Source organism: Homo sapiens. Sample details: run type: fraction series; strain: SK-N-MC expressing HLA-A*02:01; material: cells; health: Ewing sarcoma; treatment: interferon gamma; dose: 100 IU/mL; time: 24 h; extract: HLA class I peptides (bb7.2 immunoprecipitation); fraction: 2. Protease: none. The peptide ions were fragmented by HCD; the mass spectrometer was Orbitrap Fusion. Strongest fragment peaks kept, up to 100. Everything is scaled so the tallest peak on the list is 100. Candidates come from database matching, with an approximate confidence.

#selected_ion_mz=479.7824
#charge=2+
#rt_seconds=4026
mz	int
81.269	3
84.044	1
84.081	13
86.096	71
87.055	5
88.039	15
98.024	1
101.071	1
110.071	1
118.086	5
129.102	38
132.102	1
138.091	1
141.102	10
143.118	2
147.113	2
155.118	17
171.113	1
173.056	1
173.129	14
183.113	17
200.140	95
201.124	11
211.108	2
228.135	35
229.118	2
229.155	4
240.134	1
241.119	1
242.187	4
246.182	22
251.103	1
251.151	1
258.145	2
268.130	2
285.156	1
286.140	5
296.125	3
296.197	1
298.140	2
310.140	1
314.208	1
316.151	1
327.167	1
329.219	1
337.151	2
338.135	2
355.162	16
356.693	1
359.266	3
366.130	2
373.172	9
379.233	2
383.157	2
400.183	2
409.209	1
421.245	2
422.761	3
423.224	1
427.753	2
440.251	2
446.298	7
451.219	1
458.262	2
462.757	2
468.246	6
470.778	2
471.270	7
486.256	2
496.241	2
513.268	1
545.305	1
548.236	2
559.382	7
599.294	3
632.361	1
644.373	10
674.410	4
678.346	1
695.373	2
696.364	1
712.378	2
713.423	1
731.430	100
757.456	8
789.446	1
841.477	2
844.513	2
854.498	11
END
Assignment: NIGDISIKV
Confidence: very high, 99%
Competing matches: none found
Modified residues: none | Mass error: +0.8 ppm | Explained intensity: 74% | Backbone bonds with an ion: 8 of 8 | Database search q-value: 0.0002 | Observed mass: 957.550 Da | Order taken from the database: none
Interpreted peaks: 731.43 is y7+, 200.14 is a2+, 86.10 is imm. L/I, 228.14 is b2+, 246.18 is y2+, 183.11 is int. IS-H2O, 88.04 is imm. D, 173.13 is int. IS-CO, 84.08 is imm. K-NH3, 201.12 is int. IS, 373.17 is int. GDIS, 446.30 is y4+, 471.27 is prec-NH3++, 559.38 is y5+, 286.14 is int. IGD, 87.06 is a1+, 118.09 is y1+, 229.16 is y2-NH3+, 242.19 is int. IK, 674.41 is y6+, 422.76 is y8++, 359.27 is y3+, 229.12 is int. DI, 695.37 is b7-H2O+, 400.18 is b4+, 421.25 is b8++, 143.12 is int. IG-CO, 211.11 is b2-NH3+, 268.13 is b3-NH3+, 470.78 is prec-H2O++, 844.51 is y8+, 841.48 is b8+, 496.24 is b5-NH3+, 383.16 is b4-NH3+, 298.14 is int. DIS-H2O, 171.11 is int. IG, 285.16 is b3+, 314.21 is int. ISI, 316.15 is int. DIS, 513.27 is b5+, 713.42 is y7-H2O+, 173.06 is int. GD, 696.36 is b7-NH3+, 329.22 is int. SIK, 296.20 is int. ISI-H2O